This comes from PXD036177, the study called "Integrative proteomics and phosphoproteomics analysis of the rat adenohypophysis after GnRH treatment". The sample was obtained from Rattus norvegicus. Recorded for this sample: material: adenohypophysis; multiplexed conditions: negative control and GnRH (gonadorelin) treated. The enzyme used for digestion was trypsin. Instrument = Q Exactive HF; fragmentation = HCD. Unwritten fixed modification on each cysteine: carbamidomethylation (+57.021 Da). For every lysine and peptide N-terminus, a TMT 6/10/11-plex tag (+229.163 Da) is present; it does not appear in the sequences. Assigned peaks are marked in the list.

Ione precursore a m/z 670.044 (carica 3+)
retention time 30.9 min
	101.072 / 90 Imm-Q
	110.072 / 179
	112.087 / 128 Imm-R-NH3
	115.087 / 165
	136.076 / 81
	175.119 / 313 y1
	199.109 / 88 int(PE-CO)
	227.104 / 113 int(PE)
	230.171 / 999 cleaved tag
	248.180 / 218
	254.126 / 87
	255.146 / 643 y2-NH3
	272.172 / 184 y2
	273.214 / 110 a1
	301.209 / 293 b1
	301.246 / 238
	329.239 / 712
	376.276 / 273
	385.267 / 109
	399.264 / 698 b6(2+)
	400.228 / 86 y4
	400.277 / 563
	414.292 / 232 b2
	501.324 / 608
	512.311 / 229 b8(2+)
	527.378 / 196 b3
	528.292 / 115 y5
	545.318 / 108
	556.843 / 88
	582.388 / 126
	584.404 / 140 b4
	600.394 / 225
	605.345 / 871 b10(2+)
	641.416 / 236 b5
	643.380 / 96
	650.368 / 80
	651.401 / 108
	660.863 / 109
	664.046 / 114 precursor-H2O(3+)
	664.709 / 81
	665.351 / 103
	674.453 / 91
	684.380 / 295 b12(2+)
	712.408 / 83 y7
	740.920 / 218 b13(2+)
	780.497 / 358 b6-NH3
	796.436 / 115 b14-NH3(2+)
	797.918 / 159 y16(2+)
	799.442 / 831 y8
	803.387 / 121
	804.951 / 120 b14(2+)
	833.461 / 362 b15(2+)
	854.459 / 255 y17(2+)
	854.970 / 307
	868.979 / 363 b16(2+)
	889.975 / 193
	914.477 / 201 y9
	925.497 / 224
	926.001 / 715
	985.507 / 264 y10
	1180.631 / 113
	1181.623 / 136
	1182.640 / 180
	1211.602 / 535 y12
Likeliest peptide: ALLGGRPEADSALQGAPR
Assignment confidence: 99%
Runners-up: none close
Modifications: only the fixed ones
Elemental formula: C83[13C]4H147N26[15N]O27
Calculated mass: 2007.1064 Da
Share of listed intensity explained: 61%
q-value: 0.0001
Taxon: Rattus norvegicus
Precursor neutral mass: 2007.110 Da
Order taken from the database: P7-E8